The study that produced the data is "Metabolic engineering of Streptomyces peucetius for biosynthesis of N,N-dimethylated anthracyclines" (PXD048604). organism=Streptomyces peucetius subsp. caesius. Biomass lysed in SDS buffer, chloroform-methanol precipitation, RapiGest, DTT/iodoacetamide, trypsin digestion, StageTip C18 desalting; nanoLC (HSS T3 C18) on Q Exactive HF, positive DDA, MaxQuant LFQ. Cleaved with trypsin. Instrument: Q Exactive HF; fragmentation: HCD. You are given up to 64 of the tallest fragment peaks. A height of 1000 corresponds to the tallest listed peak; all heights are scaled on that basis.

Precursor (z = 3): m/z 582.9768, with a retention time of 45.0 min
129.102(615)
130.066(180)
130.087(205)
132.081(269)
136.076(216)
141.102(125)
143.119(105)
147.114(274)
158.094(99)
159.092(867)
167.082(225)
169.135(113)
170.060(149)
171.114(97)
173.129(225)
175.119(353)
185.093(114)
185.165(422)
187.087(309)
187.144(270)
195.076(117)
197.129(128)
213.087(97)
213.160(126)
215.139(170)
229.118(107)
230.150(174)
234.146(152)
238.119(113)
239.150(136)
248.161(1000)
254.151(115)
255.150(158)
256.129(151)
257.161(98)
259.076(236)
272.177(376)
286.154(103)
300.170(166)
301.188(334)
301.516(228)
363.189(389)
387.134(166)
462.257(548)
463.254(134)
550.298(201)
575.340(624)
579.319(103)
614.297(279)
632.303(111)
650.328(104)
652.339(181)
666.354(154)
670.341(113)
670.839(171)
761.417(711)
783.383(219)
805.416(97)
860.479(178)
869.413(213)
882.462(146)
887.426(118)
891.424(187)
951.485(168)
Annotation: {"147.11": "y1", "248.16": "y2", "363.19": "y3", "462.26": "y4", "575.34": "y5", "761.42": "y6", "860.48": "y7", "632.30": "b5", "887.43": "b8", "129.10": "y1-H2O", "130.09": "y1-NH3", "230.15": "y2-H2O", "213.09": "b2-CH4SO", "259.08": "b2-H2O", "387.13": "b3-H2O", "614.30": "b5-H2O", "869.41": "b8-H2O", "143.12": "int(AV-CO)", "167.08": "int(PS-H2O)", "169.14": "int(VP-CO)", "171.11": "int(AV)", "185.09": "int(PS)", "185.17": "int(IV-CO)", "197.13": "int(VP)", "213.16": "int(IV)", "238.12": "int(PSA-H2O)", "256.13": "int(PSA)", "257.16": "int(QK)", "272.18": "int(WI-CO)", "286.15": "int(VW)", "300.17": "int(WI)", "159.09": "W immonium"}
Putative IDs:
* EM(ox)QKVPSAVWIVDTK [very strong]
Modifications: oxidation on M2
Calculated mass: 1745.9022 Da
Precursor mass error: +3.6 ppm
Explained intensity: 62%
Bonds covered: 8 of 14
From protein: Small ribosomal subunit protein uS2 (rpsB, A0ABY6ICF2)
Protein positions: 154-168
Taxon: Streptomyces peucetius
Neutral mass: 1745.909 Da